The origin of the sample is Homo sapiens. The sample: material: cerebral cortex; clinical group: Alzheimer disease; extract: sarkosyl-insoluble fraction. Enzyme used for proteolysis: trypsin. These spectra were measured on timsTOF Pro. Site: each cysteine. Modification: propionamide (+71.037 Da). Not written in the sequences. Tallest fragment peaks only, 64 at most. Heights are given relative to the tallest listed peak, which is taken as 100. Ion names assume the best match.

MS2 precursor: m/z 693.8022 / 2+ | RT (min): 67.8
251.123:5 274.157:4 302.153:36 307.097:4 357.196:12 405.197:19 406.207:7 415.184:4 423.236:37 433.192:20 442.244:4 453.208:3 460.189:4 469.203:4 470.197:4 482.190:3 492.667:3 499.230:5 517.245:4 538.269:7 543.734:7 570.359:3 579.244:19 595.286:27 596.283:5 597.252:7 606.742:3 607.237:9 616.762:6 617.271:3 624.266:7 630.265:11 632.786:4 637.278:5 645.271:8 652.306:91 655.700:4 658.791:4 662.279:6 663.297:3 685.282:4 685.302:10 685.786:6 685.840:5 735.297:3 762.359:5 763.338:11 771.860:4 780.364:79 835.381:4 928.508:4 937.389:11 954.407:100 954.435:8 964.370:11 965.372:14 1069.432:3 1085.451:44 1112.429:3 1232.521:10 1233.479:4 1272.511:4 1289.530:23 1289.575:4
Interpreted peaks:
ion	m/z
a3	274.157
b3	302.153
a4	405.197
y3-NH3	406.207
b4-H2O	415.184
y3	423.236
b4	433.192
y8-NH3++	469.203
y4	538.269
a5	579.244
y5	595.286
b5	607.237
y10++	616.762
y11++	645.271
y6	652.306
parent-NH3++	685.282
parent-NH3++ M+1	685.786
b6	735.297
y7-H2O	762.359
y7-NH3	763.338
y7	780.364
y8-NH3	937.389
y8	954.407
b9	964.370
y9	1085.451
y10	1232.521
y11-NH3	1272.511
y11	1289.530
Leading candidate: PGFMCQGGDFTR (prob. 99%)
Modified residues: only the fixed ones
Monoisotopic mass: 1385.5856 Da
Backbone bonds with an ion: 9 of 11
Precursor neutral mass: 1385.590 Da
Peptide ends: one end was not made by the enzyme